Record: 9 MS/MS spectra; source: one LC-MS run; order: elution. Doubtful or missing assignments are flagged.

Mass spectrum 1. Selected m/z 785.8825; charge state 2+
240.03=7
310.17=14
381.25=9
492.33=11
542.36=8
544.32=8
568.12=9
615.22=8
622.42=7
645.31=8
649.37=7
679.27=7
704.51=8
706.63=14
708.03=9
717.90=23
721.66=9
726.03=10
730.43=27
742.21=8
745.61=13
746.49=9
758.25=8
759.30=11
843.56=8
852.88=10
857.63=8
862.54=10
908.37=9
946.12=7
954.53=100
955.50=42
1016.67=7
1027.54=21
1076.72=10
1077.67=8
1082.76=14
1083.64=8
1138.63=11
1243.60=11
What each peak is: y8 954.53, y8 isotope 955.50, b9 1027.54, y9 1082.76, y2 310.17, b11-H2O 1243.60, y12++ 708.03, y3 381.25, y4 544.32, y7 857.63, y5 615.22, y9 isotope 1083.64, b7 843.56, b2-H2O 240.03
Proposed sequence: (fo)-QTAC(cam)KPEIAYAYK (good)

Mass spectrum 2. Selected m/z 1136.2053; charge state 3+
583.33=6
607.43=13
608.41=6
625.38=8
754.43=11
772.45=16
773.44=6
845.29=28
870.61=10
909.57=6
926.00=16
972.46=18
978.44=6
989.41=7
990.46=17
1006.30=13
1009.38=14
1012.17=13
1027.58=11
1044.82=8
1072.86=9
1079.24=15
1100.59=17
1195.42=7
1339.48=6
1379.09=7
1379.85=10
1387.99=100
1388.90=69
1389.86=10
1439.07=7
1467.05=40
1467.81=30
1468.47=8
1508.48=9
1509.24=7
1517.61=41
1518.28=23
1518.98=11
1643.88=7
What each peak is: y23++ 1387.99, y26++ 1517.61, y25++ 1467.05, y14++ 845.29, y23+++ 926.00, y28+++ 1079.24, y17++ 1009.38, y26+++ 1012.17, y18++ 1044.82, y20++ 1195.42, a10 989.41, y24++ 1439.07, y23-H2O++ 1379.09, y25+++ 978.44, y22++ 1339.48
Proposed sequence: ATTVTGTPC(cam)QDWAAQEPHRHSIFTPETN(deam)PR (speculative) / ATTVTGTPC(cam)QDWAAQ(deam)EPHRHSIFTPETNPR (speculative) / ATTVTGTPC(cam)QDWAAQEPHR(cit)HSIFTPETNPR (speculative) / ATTVTGTPC(cam)QDWAAQEPHRHSIFTPETNPR via the M+1 peak (speculative)

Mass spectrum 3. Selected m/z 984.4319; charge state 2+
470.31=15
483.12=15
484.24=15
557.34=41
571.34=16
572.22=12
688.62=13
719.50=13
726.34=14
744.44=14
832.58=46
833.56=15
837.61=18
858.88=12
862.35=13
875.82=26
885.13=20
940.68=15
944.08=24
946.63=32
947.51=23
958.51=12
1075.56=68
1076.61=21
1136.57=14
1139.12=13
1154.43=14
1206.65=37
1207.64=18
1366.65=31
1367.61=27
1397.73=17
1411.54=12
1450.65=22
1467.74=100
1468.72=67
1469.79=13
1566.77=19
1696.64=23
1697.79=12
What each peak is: y12 1467.74, y9 1075.56, y12 isotope 1468.72, y7 832.58, y5 557.34, y10 1206.65, y8 946.63, y11 1366.65, y11 isotope 1367.61, y8 isotope 947.51, b15 1696.64, y12-NH3 1450.65, y9 isotope 1076.61, y15++ 885.13, y13 1566.77, y10 isotope 1207.64, y7 isotope 833.56, y4 470.31, b10 1136.57, b7-H2O 744.44, b12 1411.54, b15 isotope 1697.79
Proposed sequence: AQTTVTC(cam)MENGW(diox)SPTPR (good)

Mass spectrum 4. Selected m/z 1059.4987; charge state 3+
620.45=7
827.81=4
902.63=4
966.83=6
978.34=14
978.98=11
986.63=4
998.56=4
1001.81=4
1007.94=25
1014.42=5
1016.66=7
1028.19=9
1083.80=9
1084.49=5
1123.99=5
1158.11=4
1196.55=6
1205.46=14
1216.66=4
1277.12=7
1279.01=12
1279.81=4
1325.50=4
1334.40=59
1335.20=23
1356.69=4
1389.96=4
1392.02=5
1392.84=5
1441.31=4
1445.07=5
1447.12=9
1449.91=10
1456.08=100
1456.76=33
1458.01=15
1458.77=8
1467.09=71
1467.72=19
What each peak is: y24++ 1456.08, b24++ 1467.09, y22-H2O++ 1334.40, b24-H2O++ or b24-NH3++ 1458.01, y20++ 1205.46, b24+++ 978.34, y21++ 1279.01, y24-H2O++ or y24-NH3++ 1447.12, b5 620.45, b18-H2O++ 1084.49, b11 1356.69, b19++ 1158.11
Proposed sequence: HQPQEFPTYVEPTNDEIC(cam)EAFRKDPK via the M+1 peak (speculative) / HQPQEFPTYVEPTN(deam)DEIC(cam)EAFRKDPK (speculative)

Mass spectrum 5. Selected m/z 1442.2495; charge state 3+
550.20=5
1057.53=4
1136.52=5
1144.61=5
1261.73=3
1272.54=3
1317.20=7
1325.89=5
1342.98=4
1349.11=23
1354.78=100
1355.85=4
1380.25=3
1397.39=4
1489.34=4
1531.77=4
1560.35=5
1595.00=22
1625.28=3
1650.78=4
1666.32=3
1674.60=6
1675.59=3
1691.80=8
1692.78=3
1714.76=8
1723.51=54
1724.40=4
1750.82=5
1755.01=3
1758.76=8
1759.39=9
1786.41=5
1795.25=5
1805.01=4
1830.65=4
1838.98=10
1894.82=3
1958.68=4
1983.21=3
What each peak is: y35+++ 1354.78, y30++ 1723.51, y35-H2O+++ 1349.11, y28++ 1595.00, y32++ 1838.98, y31++ 1759.39, y14 1691.80, y4 550.20, b9 1136.52, b31-H2O++ 1786.41, y23++ 1325.89, y10 1144.61, b31++ 1795.25, y9 1057.53, y13 1531.77, y11 1272.54, y29-H2O++ 1666.32, y14 isotope 1692.78
Proposed sequence: FDPC(cam)QC(cam)APC(cam)PNN(deam)GRPTLSGTEC(cam)LC(cam)VC(cam)QSGTYGENC(cam)EK (tentative) / FDPC(cam)QC(cam)APC(cam)PN(deam)NGRPTLSGTEC(cam)LC(cam)VC(cam)QSGTYGENC(cam)EK (speculative) / FDPC(cam)Q(deam)C(cam)APC(cam)PNNGRPTLSGTEC(cam)LC(cam)VC(cam)QSGTYGENC(cam)EK (speculative)

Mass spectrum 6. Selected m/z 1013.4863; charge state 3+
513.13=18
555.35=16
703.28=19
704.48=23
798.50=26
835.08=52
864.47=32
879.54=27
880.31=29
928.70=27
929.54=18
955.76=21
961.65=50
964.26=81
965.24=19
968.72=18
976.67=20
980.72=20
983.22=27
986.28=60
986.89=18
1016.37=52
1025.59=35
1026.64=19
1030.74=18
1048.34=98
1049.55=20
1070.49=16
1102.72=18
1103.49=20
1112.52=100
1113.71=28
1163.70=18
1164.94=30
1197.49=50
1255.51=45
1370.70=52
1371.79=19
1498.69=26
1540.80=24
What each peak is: y10 1112.52, y19++ 1048.34, b18++ 964.26, b13 1370.70, y15++ 835.08, y22++ 1197.49, b12 1255.51, y9 1025.59, y10 isotope 1113.71, y24+++ 879.54, y8 928.70, b14 1498.69, b15++ or y22+++ 798.50, y14 1540.80, b20+++ 704.48, b27+++ or b18-NH3++ 955.76, b7 703.28, b13 isotope 1371.79, y9 isotope 1026.64, y8 isotope 929.54, b5-H2O or y9++ 513.13
Proposed sequence: (fo)-GMADQDGLKPTIDKPSEDSPPLEM(ox)LGPR (speculative)

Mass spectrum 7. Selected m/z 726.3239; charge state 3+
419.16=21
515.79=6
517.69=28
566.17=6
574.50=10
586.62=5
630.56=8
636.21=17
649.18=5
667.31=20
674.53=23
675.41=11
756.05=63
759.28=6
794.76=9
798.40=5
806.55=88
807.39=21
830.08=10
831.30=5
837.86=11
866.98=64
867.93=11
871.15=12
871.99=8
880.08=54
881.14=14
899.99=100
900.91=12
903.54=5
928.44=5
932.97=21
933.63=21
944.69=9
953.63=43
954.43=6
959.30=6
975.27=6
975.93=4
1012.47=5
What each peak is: y13++ 806.55, y12++ 756.05, y14++ 880.08, y15++ 953.63, y8++ 517.69, y11++ 674.53, b3 419.16, b5 667.31, y15+++ 636.21, y14-H2O++ 871.15, y9++ 574.50, y15-H2O++ 944.69, b4 566.17, b8++ 515.79, b8-H2O 1012.47, b5-H2O 649.18
Proposed sequence: C(pyrocam)QFFTYSLLPEDC(cam)KEEK (fair)

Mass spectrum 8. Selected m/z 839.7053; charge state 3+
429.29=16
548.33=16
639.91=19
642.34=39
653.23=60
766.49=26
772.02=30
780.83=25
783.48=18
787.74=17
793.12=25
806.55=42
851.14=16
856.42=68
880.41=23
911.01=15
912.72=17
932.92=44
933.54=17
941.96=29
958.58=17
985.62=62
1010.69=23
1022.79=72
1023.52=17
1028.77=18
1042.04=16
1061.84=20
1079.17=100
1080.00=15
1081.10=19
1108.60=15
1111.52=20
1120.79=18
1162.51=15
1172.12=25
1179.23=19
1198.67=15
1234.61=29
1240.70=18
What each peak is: y13++ 856.42, y16++ 985.62, y5 653.23, b16++ 932.92, b8 806.55, y10++ 642.34, b11 1234.61, y15++ 941.96, y6 766.49, b20++ 1172.12, y7 880.41, y17++ 1042.04, b5 548.33
Proposed sequence: DGFDISGNPW(diox)IC(cam)DQNLSDLYR (tentative)

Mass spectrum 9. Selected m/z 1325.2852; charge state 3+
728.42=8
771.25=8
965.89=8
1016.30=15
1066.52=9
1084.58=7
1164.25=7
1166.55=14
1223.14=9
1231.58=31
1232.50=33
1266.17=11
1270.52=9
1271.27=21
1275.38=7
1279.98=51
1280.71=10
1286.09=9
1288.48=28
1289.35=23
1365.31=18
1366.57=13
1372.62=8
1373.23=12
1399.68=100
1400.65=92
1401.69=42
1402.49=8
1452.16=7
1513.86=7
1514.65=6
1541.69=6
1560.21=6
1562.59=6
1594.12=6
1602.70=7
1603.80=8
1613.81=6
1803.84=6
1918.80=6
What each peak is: y13 1399.68, y13 isotope 1400.65, y11 or b23++ 1231.58, b24++ 1288.48, b13 1365.31, y7 771.25, b26++ 1372.62, y29++ 1513.86, b30++ 1602.70, y15 1613.81, b17 1803.84
Proposed sequence: LHDNQN(-nh3)GWSGDSAPVELILSDETLPAPEFSPEPESGR (speculative) / LHDN(-nh3)QNGWSGDSAPVELILSDETLPAPEFSPEPESGR (speculative) / LHDNQ(-nh3)NGWSGDSAPVELILSDETLPAPEFSPEPESGR (speculative)

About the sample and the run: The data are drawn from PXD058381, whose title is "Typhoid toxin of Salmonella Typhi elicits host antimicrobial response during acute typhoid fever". Species sampled: Homo sapiens. Plasma proteomics of human participants challenged with wild-type toxigenic or toxin-negative Salmonella Typhi, compared with uninfected baseline samples. The study asks which host proteins are released in response to typhoid toxin during bacteraemia. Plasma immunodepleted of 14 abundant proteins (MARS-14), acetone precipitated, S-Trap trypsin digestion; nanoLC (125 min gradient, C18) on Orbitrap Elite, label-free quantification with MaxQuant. The peptides come from proteins digested with trypsin. Which instrument and fragmentation? LTQ Orbitrap Elite and CID. MS2 resolution: low (0.5 m/z tolerance).